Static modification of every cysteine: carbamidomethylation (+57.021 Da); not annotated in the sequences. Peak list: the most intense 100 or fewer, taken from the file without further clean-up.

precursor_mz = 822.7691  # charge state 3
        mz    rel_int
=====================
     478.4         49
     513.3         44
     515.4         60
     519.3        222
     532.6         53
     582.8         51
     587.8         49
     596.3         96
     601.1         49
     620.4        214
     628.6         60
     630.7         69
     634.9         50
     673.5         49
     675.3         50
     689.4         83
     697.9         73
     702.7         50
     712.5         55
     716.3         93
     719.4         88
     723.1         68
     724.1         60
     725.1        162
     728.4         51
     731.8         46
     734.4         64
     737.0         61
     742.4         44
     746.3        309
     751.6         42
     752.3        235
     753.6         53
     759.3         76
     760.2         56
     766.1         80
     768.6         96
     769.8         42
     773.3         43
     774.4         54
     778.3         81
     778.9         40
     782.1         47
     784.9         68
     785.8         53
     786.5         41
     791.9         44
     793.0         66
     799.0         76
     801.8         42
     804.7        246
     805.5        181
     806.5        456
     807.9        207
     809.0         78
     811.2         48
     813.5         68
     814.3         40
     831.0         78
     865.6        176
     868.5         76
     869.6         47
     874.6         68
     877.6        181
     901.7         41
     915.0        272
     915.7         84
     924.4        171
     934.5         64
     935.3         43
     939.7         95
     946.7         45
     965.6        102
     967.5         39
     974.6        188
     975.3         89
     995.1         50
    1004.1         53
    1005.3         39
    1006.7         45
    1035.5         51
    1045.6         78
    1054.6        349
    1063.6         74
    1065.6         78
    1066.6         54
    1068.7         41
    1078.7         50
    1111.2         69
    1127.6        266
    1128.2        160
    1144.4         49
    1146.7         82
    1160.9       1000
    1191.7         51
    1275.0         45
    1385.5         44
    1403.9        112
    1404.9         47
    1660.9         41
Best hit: VLPPAPEELSLQEWASVTCLVK (confidence 99%)
PTMs: only the fixed ones
Molecular formula: C112H180N26O34S
Mass error: -0.9 ppm
Measured neutral mass: 2465.285 Da
Stretches of unproven order: V1-L2, P3-A5, P6-L11, Q12-E13
Peak assignments:
- b5, 478.4
- y4, 519.3
- y5, 620.4
- y6, 719.4
- y7, 806.5
- b16-18^2+, 865.6
- b16^2+, 874.6
- y8, 877.6
- b17-18^2+, 915.0
- b17^2+, 924.4
- b18-18^2+, 965.6
- b18^2+, 974.6
- y17^2+, 995.1
- b19^2+, 1054.6
- y9, 1063.6
- b20^2+, 1111.2
- y20^2+, 1127.6
- b11, 1146.7
- b21^2+, 1160.9
- b13, 1403.9
- b13 isotope, 1404.9
- b15, 1660.9

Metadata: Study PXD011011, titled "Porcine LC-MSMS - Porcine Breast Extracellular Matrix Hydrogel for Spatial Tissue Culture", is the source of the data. The material is from Sus scrofa domesticus. Experimental condition: material: decellularized breast fatty tissue extracellular matrix. Digestion was done with trypsin. The spectra were recorded on LTQ Orbitrap Elite. MS2 resolution: low (0.5 m/z tolerance).